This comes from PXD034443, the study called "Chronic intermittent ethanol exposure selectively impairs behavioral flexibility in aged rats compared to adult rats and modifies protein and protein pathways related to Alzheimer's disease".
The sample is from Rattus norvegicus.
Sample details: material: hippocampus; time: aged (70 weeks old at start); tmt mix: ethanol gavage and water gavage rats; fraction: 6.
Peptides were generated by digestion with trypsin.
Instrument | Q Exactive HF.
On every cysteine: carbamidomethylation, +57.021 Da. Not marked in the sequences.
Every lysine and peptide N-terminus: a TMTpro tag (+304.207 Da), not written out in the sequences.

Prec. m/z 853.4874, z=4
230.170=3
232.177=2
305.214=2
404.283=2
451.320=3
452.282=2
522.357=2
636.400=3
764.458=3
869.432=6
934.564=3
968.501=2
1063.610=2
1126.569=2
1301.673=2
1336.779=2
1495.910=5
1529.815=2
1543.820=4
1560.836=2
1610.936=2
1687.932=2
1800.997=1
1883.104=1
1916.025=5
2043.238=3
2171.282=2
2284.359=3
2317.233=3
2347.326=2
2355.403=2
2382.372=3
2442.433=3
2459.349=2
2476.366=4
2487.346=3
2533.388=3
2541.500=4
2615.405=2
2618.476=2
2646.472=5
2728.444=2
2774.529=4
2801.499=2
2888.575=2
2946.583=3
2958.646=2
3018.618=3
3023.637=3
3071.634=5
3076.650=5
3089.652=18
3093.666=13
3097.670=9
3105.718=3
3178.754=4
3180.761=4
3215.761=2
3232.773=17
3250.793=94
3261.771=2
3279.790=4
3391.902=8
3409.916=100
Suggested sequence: FNTSDVSAIEKDKEGIQNAK [0.90]
Calculated mass: 3409.9199 Da
Precursor mass error: +0.2 ppm
Cleavages seen: 13 of 19
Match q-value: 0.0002
Protein's organism: Rattus norvegicus
Observed mass: 3409.920 Da
Identified fragments: 305.21 -> intact tag, 451.32 -> y1+, 452.28 -> b1+, 522.36 -> y2+, 636.40 -> y3+, 764.46 -> y4+, 869.43 -> b5+, 934.56 -> y6+, 968.50 -> b6+, 1063.61 -> y7+, 1126.57 -> b8+, 1495.91 -> y8+, 1610.94 -> y9+, 1801.00 -> b11+, 1916.03 -> b12+, 2043.24 -> y10+, 2459.35 -> b14-H2O+